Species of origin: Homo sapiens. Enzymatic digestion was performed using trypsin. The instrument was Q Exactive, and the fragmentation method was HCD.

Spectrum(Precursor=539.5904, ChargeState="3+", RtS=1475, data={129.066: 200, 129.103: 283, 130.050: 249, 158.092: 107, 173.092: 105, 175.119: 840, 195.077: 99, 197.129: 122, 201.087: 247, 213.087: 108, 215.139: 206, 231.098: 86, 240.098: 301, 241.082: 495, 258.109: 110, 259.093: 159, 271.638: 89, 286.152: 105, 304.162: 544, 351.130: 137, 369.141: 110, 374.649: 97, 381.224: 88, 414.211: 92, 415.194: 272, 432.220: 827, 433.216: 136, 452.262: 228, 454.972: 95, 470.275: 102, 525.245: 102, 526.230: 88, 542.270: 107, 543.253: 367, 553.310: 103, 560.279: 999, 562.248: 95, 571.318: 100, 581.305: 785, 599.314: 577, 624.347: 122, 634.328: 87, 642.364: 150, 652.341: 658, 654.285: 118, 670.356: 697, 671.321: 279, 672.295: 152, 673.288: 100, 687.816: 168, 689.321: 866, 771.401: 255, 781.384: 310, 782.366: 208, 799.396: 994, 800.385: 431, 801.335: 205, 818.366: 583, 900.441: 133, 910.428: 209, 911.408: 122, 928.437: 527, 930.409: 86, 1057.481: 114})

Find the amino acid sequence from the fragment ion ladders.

Precursor m/z 539.5904 at 3+ works out to 1615.749 Da neutral mass.

Take water plus a proton (19.018) as the start and read the y series from the C-terminus:
y1 175.119: +156.101 = R
y2 304.162: +129.043 = E
y3 432.220: +128.058 = Q
y4 560.279: +128.059 = Q
y5 689.321: +129.042 = tentatively E
y6 818.366: +129.045 = tentatively E
Spacing between the final y ion and MH+: 798.39 = a gap of unknown composition

b ions: N-terminus first, starting mass one proton (1.007):
b 470.275: +469.268 = a gap of unknown composition
b 599.314: +129.039 = E
b 670.356: +71.042 = A
b 799.396: +129.040 = E
b 928.437: +129.041 = tentatively E
b 1057.481: +129.044 = tentatively E

So far the sequence reads [469.268 Da]EAE[129.041 Da][129.044 Da]QQER, with masses in place of the unread parts.

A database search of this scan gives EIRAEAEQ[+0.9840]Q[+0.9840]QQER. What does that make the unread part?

469.268 Da is EIRA, whose residues add up to 469.265.
129.041 Da is Q[+0.9840], whose residues add up to 129.043.
129.044 Da is Q[+0.9840], whose residues add up to 129.043.
Total: 1615.744 Da calculated, 1615.749 Da from the precursor.

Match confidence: 0.99
What each peak is: y1+ 175.12, y2+ 304.16, y3+ 432.22, y4+ 560.28, y5+ 689.32, y6+ 818.37, y11++ 687.82, b4+ 470.28, b5+ 599.31, b6+ 670.36, b7+ 799.40, b8+ 928.44, b9+ 1057.48, y1-NH3+ 158.09, y2-H2O+ 286.15, y3-H2O+ 414.21, y3-NH3+ 415.19, y4-H2O+ 542.27, y4-NH3+ 543.25, y4-H2O++ 271.64, y5-NH3+ 672.30, y6-NH3+ 801.34, b3-H2O+ 381.22, b4-H2O+ 452.26, b5-H2O+ 581.31, b6-H2O+ 652.34, b7-H2O+ 781.38, b7-NH3+ 782.37, b8-H2O+ 910.43, b8-NH3+ 911.41, a2+ 215.14, a5+ 571.32, a7+ 771.40, a8+ 900.44, int(AE-CO) 173.09, int(AE) 201.09, int(EQ[+0.9840]-CO) 231.10, int(EQ[+0.9840]-H2O) 241.08, int(Q[+0.9840]Q) 258.11, int(EQ[+0.9840]) 259.09